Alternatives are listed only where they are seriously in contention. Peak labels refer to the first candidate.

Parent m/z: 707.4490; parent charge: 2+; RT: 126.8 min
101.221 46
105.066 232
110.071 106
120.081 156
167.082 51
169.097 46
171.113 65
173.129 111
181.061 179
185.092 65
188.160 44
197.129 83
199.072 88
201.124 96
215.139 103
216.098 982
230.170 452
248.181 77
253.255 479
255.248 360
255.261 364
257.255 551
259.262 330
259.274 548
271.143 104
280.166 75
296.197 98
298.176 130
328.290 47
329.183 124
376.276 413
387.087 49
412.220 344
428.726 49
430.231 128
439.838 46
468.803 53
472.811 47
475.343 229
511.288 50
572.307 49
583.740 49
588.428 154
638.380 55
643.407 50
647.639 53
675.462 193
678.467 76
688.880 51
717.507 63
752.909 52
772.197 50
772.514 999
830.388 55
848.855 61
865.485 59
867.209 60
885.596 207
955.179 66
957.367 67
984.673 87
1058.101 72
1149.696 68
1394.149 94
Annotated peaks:
* 376.28 = y1
* 475.34 = y2
* 588.43 = y3
* 675.46 = y4
* 772.51 = y5
* 885.60 = y6
* 984.67 = y7
* 216.10 = b2
* 329.18 = b3
* 430.23 = b4
* 199.07 = b2-NH3
* 412.22 = b4-H2O
* 511.29 = b5-H2O
* 280.17 = int(IPS-H2O)
* 298.18 = int(IPS)
* 230.17 = cleaved tag
Peptide: SQITVIPSLVK(+229.16) - 99%
Chemical formula: C62[13C]4H117N14[15N]O18 | Monoisotopic mass: 1412.8806 Da | Error: +2.0 ppm | Share of listed intensity explained: 45% | Bond coverage: 9 of 10 | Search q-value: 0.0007

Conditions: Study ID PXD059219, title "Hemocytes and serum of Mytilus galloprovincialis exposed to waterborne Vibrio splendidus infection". The sample originates from Mytilus galloprovincialis. Sample details: run type: fraction series; material: hemocytes; tmt mix: 5 control and 5 Vibrio splendidus infected pools; fraction: high pH fraction 6. The peptides result from digestion with trypsin. These spectra were measured on LTQ Orbitrap Elite.